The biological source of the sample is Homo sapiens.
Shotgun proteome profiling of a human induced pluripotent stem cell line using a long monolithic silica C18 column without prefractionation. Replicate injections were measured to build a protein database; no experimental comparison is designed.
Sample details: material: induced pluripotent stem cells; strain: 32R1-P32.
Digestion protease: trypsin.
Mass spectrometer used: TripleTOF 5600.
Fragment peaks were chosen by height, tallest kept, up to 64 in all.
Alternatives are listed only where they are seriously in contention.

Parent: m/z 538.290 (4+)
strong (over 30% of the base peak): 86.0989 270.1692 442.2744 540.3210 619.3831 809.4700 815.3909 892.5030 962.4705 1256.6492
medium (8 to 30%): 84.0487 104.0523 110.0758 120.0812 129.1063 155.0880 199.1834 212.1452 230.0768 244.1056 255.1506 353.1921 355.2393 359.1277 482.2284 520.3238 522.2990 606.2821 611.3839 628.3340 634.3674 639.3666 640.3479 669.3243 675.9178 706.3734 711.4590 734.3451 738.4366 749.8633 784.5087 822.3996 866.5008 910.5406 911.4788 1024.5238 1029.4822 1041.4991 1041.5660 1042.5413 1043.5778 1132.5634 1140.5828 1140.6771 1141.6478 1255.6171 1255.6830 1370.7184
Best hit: LLQFHVATMVDNELPGLPR 0.99
Modifications: none
Formula: C97H156N26O27S
Calculated mass: 2149.1354 Da
Intensity explained: 42%
Protein match: DNA-directed RNA polymerase II subunit RPB1 (POLR2A, P24928)
Organism: Homo sapiens
Matched peaks: immonium L/I at 86.0989; immonium M at 104.0523; immonium F at 120.0812; a2 at 199.1834; y2-NH3 at 255.1506; y5++ at 270.1692; b3 at 355.2393; y4 at 442.2744; y5-NH3 at 522.2990; b11++ at 628.3340; b5 at 639.3666; b6 at 738.4366; b13++ at 749.8633; b7 at 809.4700; b8-H2O at 892.5030; b9-NH3 at 1024.5238; b9 at 1041.5660; b11 at 1255.6830